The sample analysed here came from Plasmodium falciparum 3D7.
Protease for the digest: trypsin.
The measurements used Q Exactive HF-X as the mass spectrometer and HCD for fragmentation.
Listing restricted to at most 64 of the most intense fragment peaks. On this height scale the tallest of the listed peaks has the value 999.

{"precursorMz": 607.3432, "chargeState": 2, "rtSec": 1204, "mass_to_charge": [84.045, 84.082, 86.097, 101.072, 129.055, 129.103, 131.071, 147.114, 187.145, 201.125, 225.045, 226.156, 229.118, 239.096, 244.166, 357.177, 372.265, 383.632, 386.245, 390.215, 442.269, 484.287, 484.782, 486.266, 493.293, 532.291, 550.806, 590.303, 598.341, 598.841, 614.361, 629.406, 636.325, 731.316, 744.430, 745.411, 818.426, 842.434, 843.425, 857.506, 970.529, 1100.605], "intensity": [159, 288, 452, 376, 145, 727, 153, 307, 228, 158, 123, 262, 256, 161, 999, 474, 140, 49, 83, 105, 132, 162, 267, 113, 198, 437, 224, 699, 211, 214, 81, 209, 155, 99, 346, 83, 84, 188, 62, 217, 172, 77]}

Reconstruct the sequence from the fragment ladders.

With m/z 607.3432 and charge 2+, the precursor has a neutral mass of 1212.672 Da.

y series read C-terminus first; origin at water plus a proton (19.018):
y1 147.114: +128.096 = K
y2 244.166: +97.052 = P
y3 372.265: +128.099 = K
y5 629.406: +257.141 = a gap consistent with E + K, or R + T
y6 744.430: +115.024 = D
y7 857.506: +113.076 = L/I
y9 1100.605: +243.099 = a gap consistent with D + Q, or E + N, or G + W
Last y ion to whole peptide (MH+): 113.07 = L/I

Series: b; read from: N-terminus; start: a proton (1.007):
b2 229.118: +228.111 = a gap consistent with D + L/I, or E + V, or M + P
b3 357.177: +128.059 = Q
b 842.434: +485.257 = a gap (residues unknown)
b 970.529: +128.095 = K
Subtracting water and the last b ion from MH+: 225.14 = a gap consistent with K + P

b 229.118 plus y 1100.605 differs from the neutral mass plus two protons by 115.04 = D

What the steps support is LDQLD(257.141 Da)KPK; they leave the rest open. Read L as L or I.

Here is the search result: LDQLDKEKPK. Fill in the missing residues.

- KE: calculated 257.138, observed 257.141
Its calculated mass is 1212.671 Da, and the precursor gives 1212.672.

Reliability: very high, 99%
Ions assigned:
* 84.045 = imm E-H2O
* 84.082 = imm K-NH3
* 86.097 = imm L/I
* 101.072 = imm Q
* 129.103 = y1-H2O
* 147.114 = y1
* 201.125 = a2
* 226.156 = y2-H2O
* 229.118 = b2
* 244.166 = y2
* 357.177 = b3
* 372.265 = y3
* 386.245 = int(KEK)
* 484.287 = y8-H2O^2
* 484.782 = y8-NH3^2
* 493.293 = y8^2
* 550.806 = y9^2
* 598.341 = precursor-H2O^2
* 598.841 = precursor-NH3^2
* 629.406 = y5
* 744.430 = y6
* 842.434 = b7
* 857.506 = y7
* 970.529 = b8
* 1100.605 = y9